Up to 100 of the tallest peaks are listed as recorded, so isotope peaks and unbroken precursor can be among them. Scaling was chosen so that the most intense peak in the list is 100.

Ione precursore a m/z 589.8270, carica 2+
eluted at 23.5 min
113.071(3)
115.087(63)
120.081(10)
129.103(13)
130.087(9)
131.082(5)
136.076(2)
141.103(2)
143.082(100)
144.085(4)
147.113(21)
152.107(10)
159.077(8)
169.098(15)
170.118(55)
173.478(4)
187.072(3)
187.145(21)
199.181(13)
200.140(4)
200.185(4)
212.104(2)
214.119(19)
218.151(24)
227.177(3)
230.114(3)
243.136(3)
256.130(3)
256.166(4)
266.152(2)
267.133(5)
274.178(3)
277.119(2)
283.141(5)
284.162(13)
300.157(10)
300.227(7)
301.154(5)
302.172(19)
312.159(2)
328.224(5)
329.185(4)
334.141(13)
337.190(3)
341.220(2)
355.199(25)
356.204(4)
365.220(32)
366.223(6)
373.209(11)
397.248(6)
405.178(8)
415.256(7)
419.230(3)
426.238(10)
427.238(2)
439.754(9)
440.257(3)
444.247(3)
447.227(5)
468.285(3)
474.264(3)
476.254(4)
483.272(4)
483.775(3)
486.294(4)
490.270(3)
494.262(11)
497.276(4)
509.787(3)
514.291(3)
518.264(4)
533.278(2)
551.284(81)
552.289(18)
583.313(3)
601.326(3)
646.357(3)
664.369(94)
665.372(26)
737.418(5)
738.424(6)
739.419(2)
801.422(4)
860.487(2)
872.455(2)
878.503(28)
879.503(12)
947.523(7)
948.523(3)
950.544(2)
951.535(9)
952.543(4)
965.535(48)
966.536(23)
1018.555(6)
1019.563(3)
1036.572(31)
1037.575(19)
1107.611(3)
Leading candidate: AAASK(+86.04)LGEFAK (very likely)
Modified residues: hydroxyisobutyrylation on K5; Molecular formula: C53H87N13O17; Calculated mass: 1177.6343 Da; Error: +4.4 ppm; Bond coverage: 10 of 10; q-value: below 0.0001; Measured neutral mass: 1177.639 Da
Ions assigned:
143.08: b2
664.37: y6
551.28: y5
115.09: a2
965.54: y8
365.22: y3
1036.57: y9
878.50: y7
665.37: y6 M+1
355.20: internal ASK(+86.04)-H2O
218.15: y2
966.54: y8 M+1
147.11: y1
1037.58: y9 M+1
214.12: b3
302.17: internal SK(+86.04)
552.29: y5 M+1
129.10: y1-H2O
334.14: internal GEF
284.16: internal SK(+86.04)-H2O
879.50: y7 M+1
373.21: internal ASK(+86.04)
494.26: y4
300.16: internal LGE
120.08: F immonium
130.09: y1-NH3
439.75: y7²⁺
159.08: internal AS
405.18: internal GEFA
415.26: internal SK(+86.04)L
947.52: y8-H2O
300.23: internal K(+86.04)L-CO
1018.56: y9-H2O
366.22: y3 M+1
397.25: internal SK(+86.04)L-H2O
283.14: b4-H2O
301.15: b4
328.22: internal K(+86.04)L
131.08: internal AS-CO
447.23: internal LGEF
483.27: y8²⁺
356.20: internal ASK(+86.04)-H2O M+1
144.09: b2 M+1
497.28: b5-H2O
476.25: y4-H2O
200.14: y2-H2O
486.29: internal ASK(+86.04)L
474.26: y8-H2O²⁺
646.36: y6-H2O
1107.61: y10
187.07: internal GE
509.79: y9-H2O²⁺
444.25: internal AASK(+86.04)
274.18: internal SK(+86.04)-CO
1019.56: y9-H2O M+1
440.26: y7²⁺ M+1
483.78: y8²⁺ M+1
948.52: y8-H2O M+1
230.11: internal AAS
514.29: internal K(+86.04)LGE
277.12: internal EF
212.10: internal AAS-H2O
860.49: y7-H2O
533.28: y5-H2O

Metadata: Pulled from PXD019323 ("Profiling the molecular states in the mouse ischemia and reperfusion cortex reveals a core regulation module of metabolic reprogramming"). The biological source of the sample is Mus musculus. Brain tissue lysed in 8 M urea, reduced, alkylated, trypsin digested; lactylpeptides enriched with pan anti-lactyllysine antibody beads; nanoLC (EASY-nLC 1000, 15 cm C18) on Q Exactive Plus, DDA top 12. Proteins were cut into peptides with trypsin. MS/MS on Q Exactive Plus, fragmentation by HCD.